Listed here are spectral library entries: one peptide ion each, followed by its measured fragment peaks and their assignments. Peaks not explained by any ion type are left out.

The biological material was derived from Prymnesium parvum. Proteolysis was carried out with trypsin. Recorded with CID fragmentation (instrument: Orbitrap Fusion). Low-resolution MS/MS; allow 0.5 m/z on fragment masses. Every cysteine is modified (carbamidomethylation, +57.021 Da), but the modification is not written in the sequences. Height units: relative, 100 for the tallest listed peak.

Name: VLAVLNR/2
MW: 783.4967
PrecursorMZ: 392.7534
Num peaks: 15
157.12 4 y1-H2O
175.10 3 y1
185.17 48 a2
213.16 69 b2
284.26 16 b3
289.20 7 y2
383.43 20 b4
402.27 27 y3
403.29 8 y3 13C
496.38 4 b5
501.37 16 y4
502.38 6 y4 13C
572.36 100 y5
685.43 5 y6
686.47 2 y6 13C
Confidence: confident, 99%

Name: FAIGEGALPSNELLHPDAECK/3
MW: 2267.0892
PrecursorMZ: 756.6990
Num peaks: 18
307.21 12 y2
472.24 20 b10++
490.18 9 y4-NH3 or a5
507.06 9 y4
518.20 20 b5
628.34 22 b7-H2O
646.28 32 b7
647.28 11 b7 13C
684.21 61 y19+++
719.37 41 y6
720.27 12 y6 13C
741.40 22 b8-H2O
811.91 20 y14++
856.39 16 y7 or b9
875.88 25 y16++
968.98 32 y18++
969.48 100 y8
1025.50 13 y19++
Confidence: confident, 99%

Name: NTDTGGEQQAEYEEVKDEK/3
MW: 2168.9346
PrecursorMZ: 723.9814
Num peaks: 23
216.12 9 b2
258.13 3 y2-H2O
276.17 7 y2
313.14 2 b3-H2O
331.08 3 b3
391.20 4 y3
432.18 8 b4
472.26 2 b5-NH3
489.22 2 b5
519.32 2 y4
675.18 2 b7
703.46 12 b13-H2O++
712.30 33 b13++
718.05 18 precursor-H2O+++
748.34 6 y12++
812.85 4 y13++
841.43 15 y14++
869.91 48 y15++
920.44 46 y16++
938.90 12 b17-H2O++
947.89 6 b17++
968.91 10 y17-H2O++
977.98 100 y17++
Confidence: confident, 99%

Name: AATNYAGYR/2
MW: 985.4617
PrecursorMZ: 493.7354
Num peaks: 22
175.16 9 y1
338.19 3 y2
395.24 13 y3
396.29 3 y3 13C
422.66 19 y7++
466.28 23 y4
467.29 7 y4 13C
484.76 100 precursor-H2O++
504.31 31 b5-NH3
505.28 6 b5-NH3 13C
521.21 8 b5
575.20 3 b6-NH3
592.25 4 b6
612.41 8 y5-NH3
629.36 8 y5
630.28 3 y5 13C
743.48 6 y6
744.41 3 y6 13C
812.50 8 b8
813.56 4 b8 13C
844.46 9 y7
845.46 4 y7 13C
Confidence: confident, 99%

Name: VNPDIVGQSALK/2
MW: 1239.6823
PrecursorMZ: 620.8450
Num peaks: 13
214.16 12 b2
331.26 1 y3
418.24 4 y4
419.27 1 y4 13C
426.17 2 b4
514.75 100 y10++
522.27 4 b5-NH3
539.33 8 b5
546.33 1 y5
603.39 14 y6
638.39 4 b6
702.45 9 y7
1027.64 11 y10
Confidence: confident, 99%